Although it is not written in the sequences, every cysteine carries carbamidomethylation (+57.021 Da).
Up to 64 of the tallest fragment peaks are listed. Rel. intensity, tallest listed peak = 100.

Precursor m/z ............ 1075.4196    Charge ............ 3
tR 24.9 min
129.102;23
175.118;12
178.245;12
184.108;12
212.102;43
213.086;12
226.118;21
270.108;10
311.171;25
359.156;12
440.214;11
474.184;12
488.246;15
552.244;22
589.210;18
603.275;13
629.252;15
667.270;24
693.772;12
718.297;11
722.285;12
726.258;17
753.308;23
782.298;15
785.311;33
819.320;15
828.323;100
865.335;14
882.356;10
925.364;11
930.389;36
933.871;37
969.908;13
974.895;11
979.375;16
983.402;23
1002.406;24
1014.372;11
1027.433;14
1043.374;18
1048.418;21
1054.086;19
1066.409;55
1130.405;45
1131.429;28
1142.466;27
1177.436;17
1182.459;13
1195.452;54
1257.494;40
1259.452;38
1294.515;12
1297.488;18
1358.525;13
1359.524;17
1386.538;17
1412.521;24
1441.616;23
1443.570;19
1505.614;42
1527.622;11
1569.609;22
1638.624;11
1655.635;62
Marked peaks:
ion	m/z
y1	175.118
y4	552.244
y5	667.270
y6	782.298
y8	1043.374
y9	1130.405
y10	1259.452
y11	1358.525
y13	1569.609
y13^2+	785.311
b3	359.156
b4	474.184
b5	589.210
b8	930.389
b9	1027.433
b10	1142.466
b11	1257.494
b11^2+	629.252
b12	1386.538
b12^2+	693.772
b13	1443.570
b13^2+	722.285
b15	1655.635
b15^2+	828.323
b17^2+	933.871
b18^2+	983.402
y4-CH4SO	488.246
y5-CH4SO	603.275
y6-CH4SO	718.297
y7-CH4SO	865.335
y8-CH4SO	979.375
y9-CH4SO	1066.409
y10-CH4SO	1195.452
y11-CH4SO	1294.515
y13-CH4SO	1505.614
y13-CH4SO^2+	753.308
b2-H2O	226.118
b15-NH3	1638.624
b15-H2O^2+	819.320
b17-NH3^2+	925.364
b18-NH3^2+	974.895
p-CH4SO^3+	1054.086
internal-PN-CO	184.108
internal-PN	212.102
internal-PD	213.086
internal-GPD	270.108
internal-PNV	311.171
internal-PNVE	440.214
y11 isotope	1359.524
Best hit: DKDDDNARPDDEGPDPNVESNM[+15.9949]DDTM[+15.9949]ER (99%)
PTMs: oxidation on M22 and oxidation on M26 | Calculated monoisotopic mass: 3223.2426 Da | Mass error: -1.7 ppm | Explained intensity: 82% | Bonds covered: 18 of 27 | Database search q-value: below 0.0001 | Observed mass: 3223.237 Da

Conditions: Material from Prevotella intermedia ATCC 25611 = DSM 20706 was analysed. Conditions of this sample: strain: ATCC 25611. Proteins were subjected to digestion with trypsin. Tandem mass spectra were obtained on Orbitrap Fusion Lumos.